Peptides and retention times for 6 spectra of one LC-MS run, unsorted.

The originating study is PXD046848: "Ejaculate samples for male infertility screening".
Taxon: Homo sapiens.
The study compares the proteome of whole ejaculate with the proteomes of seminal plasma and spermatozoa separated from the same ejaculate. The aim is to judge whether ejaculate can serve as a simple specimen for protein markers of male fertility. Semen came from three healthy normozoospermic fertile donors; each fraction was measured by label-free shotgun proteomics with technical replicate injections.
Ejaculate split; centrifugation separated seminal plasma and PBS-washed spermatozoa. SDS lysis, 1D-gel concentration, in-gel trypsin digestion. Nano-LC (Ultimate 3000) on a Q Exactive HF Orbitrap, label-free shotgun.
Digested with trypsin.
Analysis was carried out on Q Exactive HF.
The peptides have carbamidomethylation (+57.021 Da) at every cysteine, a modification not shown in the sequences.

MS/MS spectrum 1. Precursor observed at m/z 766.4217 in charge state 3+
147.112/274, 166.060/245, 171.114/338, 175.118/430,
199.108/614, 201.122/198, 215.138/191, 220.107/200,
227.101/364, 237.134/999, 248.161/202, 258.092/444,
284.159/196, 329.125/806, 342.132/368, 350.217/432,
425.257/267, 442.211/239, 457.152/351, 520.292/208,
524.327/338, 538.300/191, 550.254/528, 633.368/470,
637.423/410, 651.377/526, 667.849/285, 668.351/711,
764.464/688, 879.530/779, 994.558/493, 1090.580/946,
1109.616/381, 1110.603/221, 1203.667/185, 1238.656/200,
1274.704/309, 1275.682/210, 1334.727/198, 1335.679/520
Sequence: VHITSLLPTPEDN(deam)LEIVLHR
How sure: 0.99
Annotated peaks:
  175.12 y1
  425.26 y3
  524.33 y4
  637.42 y5
  879.53 y7
  994.56 y8
  1109.62 y9
  1238.66 y10
  1335.68 y11
  668.35 y11++
  237.13 b2
  350.22 b3
  538.30 b5
  651.38 b6
  764.46 b7
  1090.58 y19-H2O++
  520.29 b5-H2O
  633.37 b6-H2O
  171.11 int(PT-CO)
  199.11 int(PT)
  201.12 int(SL)
  215.14 int(IT)
  227.10 int(PE)
  457.15 int(PEDN(deam))
Retention time: 64.3 min

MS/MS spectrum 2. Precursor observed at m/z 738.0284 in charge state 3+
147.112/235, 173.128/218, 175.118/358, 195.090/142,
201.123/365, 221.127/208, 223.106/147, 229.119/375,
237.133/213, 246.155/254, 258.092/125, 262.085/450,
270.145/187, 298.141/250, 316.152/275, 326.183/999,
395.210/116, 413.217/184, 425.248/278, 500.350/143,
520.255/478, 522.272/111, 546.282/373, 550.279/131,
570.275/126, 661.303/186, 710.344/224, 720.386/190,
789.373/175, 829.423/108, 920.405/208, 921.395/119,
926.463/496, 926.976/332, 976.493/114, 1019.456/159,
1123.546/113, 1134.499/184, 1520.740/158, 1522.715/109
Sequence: TCVPPHPQTAFCNSDLVIR
How sure: 0.99
Annotated peaks:
  175.12 y1
  500.35 y4
  976.49 y8
  1123.55 y9
  1520.74 y13
  829.42 y14++
  926.46 y16++
  262.09 b2
  789.37 b7
  298.14 int(SDL-H2O)
  316.15 int(SDL)
Retention time: 38.2 min

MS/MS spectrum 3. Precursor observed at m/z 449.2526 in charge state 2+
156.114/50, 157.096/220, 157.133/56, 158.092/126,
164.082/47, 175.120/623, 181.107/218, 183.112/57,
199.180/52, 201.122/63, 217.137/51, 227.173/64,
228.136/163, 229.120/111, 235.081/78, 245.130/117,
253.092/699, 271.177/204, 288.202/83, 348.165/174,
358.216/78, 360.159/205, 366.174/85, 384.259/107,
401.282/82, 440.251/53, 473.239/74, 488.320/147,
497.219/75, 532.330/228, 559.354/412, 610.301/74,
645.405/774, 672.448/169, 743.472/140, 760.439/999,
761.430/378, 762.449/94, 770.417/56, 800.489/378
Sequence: HDLMLLR
How sure: 0.99
Annotated peaks:
  175.12 y1
  288.20 y2
  401.28 y3
  532.33 y4
  645.41 y5
  760.44 y6
  253.09 b2
  366.17 b3
  497.22 b4
  610.30 b5
  158.09 y1-NH3
  271.18 y2-NH3
  384.26 y3-NH3
  235.08 b2-H2O
  348.17 b3-H2O
  440.25 precursor-H2O++
  199.18 int(LL-CO)
  217.14 int(LM-CO)
  227.17 int(LL)
  245.13 int(LM)
  358.22 int(LML)
  360.16 int(DLM)
  473.24 int(DLML)
Retention time: 40.5 min

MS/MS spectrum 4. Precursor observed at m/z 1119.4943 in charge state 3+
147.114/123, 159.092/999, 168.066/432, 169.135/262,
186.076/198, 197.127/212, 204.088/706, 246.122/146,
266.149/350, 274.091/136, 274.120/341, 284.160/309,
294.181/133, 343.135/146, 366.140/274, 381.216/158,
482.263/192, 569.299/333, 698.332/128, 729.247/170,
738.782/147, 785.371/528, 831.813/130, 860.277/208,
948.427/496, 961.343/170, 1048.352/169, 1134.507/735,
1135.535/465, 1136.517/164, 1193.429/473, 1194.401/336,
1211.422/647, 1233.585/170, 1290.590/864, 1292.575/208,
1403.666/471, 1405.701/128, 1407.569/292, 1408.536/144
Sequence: CGENMHMTSYPVSWSSVIGVWYSESTSFK
How sure: 0.99
Annotated peaks:
  147.11 y1
  294.18 y2
  381.22 y3
  482.26 y4
  569.30 y5
  698.33 y6
  785.37 y7
  948.43 y8
  1134.51 y9
  1233.59 y10
  1290.59 y11
  1403.67 y12
  729.25 b6
  860.28 b7
  961.34 b8
  1048.35 b9
  1211.42 b10
  1407.57 b12
  1193.43 b10-H2O
  1194.40 b10-NH3
  738.78 b13-H2O++
  831.81 b14-H2O++
  169.14 int(PV-CO)
  197.13 int(PV)
  246.12 int(SW-CO)
  266.15 int(PVS-H2O)
  274.12 int(SW)
  284.16 int(PVS)
  159.09 Imm-W
Retention time: 78.5 min

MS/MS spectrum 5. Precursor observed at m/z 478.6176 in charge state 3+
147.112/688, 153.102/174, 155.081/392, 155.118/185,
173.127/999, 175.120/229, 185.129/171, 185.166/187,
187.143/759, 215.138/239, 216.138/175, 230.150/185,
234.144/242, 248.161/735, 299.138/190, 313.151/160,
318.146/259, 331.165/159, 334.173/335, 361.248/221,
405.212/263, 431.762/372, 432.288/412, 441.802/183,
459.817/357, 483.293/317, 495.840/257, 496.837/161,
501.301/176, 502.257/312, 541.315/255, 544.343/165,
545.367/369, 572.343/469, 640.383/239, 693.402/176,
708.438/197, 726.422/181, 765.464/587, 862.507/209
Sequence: KLTASAPGYLAITK
How sure: 0.99
Annotated peaks:
  147.11 y1
  248.16 y2
  361.25 y3
  432.29 y4
  545.37 y5
  708.44 y6
  765.46 y7
  862.51 y8
  431.76 y8++
  501.30 b5
  572.34 b6
  726.42 b8
  230.15 y2-H2O
  483.29 b5-H2O
  185.13 int(LA)
  215.14 int(LT)
  313.15 int(SAPG)
  318.15 int(PGY)
  331.17 int(TASA)
Retention time: 30.4 min

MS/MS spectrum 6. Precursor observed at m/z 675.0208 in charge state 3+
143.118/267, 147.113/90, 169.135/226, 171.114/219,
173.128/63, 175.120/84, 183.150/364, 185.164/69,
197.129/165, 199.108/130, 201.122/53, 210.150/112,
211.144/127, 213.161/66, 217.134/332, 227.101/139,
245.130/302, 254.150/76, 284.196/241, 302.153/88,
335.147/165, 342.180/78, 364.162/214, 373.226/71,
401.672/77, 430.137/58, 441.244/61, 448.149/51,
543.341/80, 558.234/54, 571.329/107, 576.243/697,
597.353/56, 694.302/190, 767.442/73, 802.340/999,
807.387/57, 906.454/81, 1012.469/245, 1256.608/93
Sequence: GILMGVPVPFPIPEPDGCK
How sure: 0.99
Annotated peaks:
  147.11 y1
  364.16 y3
  576.24 y5
  802.34 y7
  401.67 y7++
  1012.47 y9
  1256.61 y11
  171.11 b2
  284.20 b3
  571.33 b6
  767.44 b8
  558.23 y5-H2O
  143.12 a2
  169.14 int(VP-CO)
  183.15 int(PI-CO)
  197.13 int(VP)
  199.11 int(PE-CO)
  211.14 int(PI)
  227.10 int(PE)
  245.13 int(LM)
  254.15 int(GVP)
  302.15 int(LMG)
  342.18 int(PFP)
  430.14 int(PDGC)
Retention time: 79.9 min